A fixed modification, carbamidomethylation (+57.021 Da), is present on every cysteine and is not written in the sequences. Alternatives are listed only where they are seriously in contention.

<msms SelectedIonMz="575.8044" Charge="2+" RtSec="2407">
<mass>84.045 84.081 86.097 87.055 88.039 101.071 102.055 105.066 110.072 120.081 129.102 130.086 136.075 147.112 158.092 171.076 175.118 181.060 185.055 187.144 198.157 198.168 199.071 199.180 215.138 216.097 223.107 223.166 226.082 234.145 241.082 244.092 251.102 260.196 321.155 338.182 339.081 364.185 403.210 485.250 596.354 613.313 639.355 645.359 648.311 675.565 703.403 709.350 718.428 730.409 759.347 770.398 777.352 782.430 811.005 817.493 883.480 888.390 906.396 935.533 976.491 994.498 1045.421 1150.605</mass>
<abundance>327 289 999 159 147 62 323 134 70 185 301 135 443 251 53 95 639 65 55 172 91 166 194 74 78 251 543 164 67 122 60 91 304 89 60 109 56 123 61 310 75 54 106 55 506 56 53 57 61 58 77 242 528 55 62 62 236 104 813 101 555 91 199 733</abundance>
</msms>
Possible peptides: {"SYLMLRPDR": "80%"}
Measured neutral mass: 1149.594 Da
Interpreted peaks: 86.097 = immonium L/I | 1150.605 = prec | 175.118 = y1 | 976.491 = b8 | 223.107 = a2 | 136.075 = immonium Y | 251.102 = b2 | 770.398 = y6-NH3 | 883.480 = y7-NH3 | 88.039 = immonium D | 364.185 = b3 | 639.355 = y5-NH3 | 158.092 = y1-NH3
Likely co-fragmented peptide: NEEEYFYR, charge 2, m/z 575.24; its peaks: 244.092 = b2 | 338.182 = y2 | 485.250 = y3 | 648.311 = y4 | 777.352 = y5 | 906.396 = y6

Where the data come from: Derived from Schistosoma mansoni. Recorded for this sample: material: esophageal fragment of adult worm; time: adult, 45 days after mouse infection. Enzymatic digestion was performed using trypsin. For these measurements the instrument was Q Exactive HF.